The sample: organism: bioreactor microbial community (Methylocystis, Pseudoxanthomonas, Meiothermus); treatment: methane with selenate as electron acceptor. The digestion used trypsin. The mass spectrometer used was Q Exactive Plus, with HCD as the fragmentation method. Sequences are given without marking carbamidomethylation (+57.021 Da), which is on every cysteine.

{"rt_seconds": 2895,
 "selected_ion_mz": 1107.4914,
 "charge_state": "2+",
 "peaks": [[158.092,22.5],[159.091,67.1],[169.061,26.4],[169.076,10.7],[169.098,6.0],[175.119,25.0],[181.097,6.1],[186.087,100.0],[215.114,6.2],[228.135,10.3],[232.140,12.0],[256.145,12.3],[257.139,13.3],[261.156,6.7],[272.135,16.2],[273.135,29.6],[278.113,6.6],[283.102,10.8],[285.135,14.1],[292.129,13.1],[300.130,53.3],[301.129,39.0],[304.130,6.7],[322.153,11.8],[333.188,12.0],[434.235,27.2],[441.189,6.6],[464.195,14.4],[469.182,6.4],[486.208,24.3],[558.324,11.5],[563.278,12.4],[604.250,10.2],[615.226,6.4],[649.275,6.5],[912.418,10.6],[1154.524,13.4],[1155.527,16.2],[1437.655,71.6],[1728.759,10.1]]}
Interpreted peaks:
175.119 y1
232.140 y2
333.188 y3
434.235 y4
563.278 y5
912.418 y7
1154.524 y11
1437.655 y13
186.087 b2
300.130 b3
486.208 b4
649.275 b5
215.114 y2-NH3
169.061 b2-NH3
283.102 b3-NH3
469.182 b4-NH3
158.092 a2
272.135 a3
273.135 internal NW-CO
292.129 internal YQ
301.129 internal NW
464.195 internal NWY
159.091 Imm-W
1155.527 y11+i
Proposed peptides:
- NANWYQPWGGGAYWETTGR - 0.99
Modifications: none
Chemical formula: C102H132N28O29
Neutral mass: 2212.968 Da